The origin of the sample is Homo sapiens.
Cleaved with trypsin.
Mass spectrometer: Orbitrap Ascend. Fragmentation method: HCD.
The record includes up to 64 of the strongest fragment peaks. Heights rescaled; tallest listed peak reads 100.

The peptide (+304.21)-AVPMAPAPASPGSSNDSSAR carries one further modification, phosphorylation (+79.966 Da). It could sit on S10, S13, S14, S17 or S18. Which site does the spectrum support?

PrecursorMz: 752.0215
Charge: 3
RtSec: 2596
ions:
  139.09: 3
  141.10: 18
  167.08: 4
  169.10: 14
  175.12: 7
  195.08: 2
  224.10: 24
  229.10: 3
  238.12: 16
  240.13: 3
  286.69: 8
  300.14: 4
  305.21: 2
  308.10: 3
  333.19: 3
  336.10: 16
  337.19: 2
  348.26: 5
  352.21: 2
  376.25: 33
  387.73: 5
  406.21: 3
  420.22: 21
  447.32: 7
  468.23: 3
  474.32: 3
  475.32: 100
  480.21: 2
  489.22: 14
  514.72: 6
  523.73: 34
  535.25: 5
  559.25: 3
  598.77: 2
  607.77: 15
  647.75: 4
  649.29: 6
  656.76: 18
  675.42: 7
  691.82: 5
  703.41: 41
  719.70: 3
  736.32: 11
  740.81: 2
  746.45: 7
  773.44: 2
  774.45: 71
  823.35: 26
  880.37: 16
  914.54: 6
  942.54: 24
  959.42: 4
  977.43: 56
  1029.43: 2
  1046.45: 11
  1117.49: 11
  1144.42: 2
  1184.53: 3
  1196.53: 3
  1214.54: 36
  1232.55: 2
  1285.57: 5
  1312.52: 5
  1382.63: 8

With the modification on S10 there is a fit to y8 at 823.35, y9 at 880.37 and y10 at 977.43; with it on S13 there is not. When tested against y8 at 823.35, y9 at 880.37 and y10 at 977.43, the placement at S10 holds and the placement at S14 does not. ion(s): y4 at 420.22, y8 at 823.35 and y10 at 977.43 | fits: S10 | does not fit: S17. The peptide is (+304.21)-AVPMAPAPAS(+79.97)PGSSNDSSAR, with the modification on S10.

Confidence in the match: very high, 99%
Peaks accounted for: 175.12 is y1, 333.19 is y3, 420.22 is y4, 535.25 is y5, 649.29 is y6, 736.32 is y7, 823.35 is y8, 880.37 is y9, 977.43 is y10, 489.22 is y10(2+), 1144.42 is y11, 1312.52 is y13, 656.76 is y13(2+), 740.81 is y15(2+), 376.25 is b1, 475.32 is b2, 703.41 is b4, 774.45 is b5, 942.54 is b7, 959.42 is y10-H2O, 480.21 is y10-H2O(2+), 1046.45 is y11-H3PO4, 523.73 is y11-H3PO4(2+), 1117.49 is y12-H3PO4, 559.25 is y12-H3PO4(2+), 1214.54 is y13-H3PO4, 607.77 is y13-H3PO4(2+), 647.75 is y13-H2O(2+), 1285.57 is y14-H3PO4, 1382.63 is y15-H3PO4, 691.82 is y15-H3PO4(2+), 348.26 is a1, 447.32 is a2, 675.42 is a4, 746.45 is a5, 914.54 is a7, 141.10 is int. AP-CO, 169.10 is int. AP, 229.10 is int. PM, 240.13 is int. APA, 300.14 is int. PMA, 336.10 is int. PAS(+79.97), 337.19 is int. APAP, 468.23 is int. PMAPA, 305.21 is whole tag